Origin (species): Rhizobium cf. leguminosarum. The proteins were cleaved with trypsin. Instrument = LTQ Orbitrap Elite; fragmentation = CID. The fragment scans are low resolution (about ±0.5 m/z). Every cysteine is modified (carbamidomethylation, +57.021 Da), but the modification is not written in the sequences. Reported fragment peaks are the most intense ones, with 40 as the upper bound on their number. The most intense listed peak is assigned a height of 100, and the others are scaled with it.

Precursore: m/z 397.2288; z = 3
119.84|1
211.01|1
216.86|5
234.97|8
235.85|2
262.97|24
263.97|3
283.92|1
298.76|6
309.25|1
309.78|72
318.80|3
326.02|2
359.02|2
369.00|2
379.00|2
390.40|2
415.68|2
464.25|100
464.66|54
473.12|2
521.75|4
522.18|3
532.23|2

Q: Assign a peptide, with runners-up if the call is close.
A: FDPLGKPFLR (confidence 99%)

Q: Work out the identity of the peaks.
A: 464.25 is y(8) 2+ | 309.78 is y(8) 3+ | 262.97 is b(2) | 234.97 is a(2) | 521.75 is y(9) 2+

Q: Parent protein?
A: phosphoenolpyruvate--protein phosphotransferase (A4A59_00745, A0A154ILG8, Rhizobium leguminosarum), residues 652 to 661 (shared; other genes: 10).

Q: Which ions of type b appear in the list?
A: b2.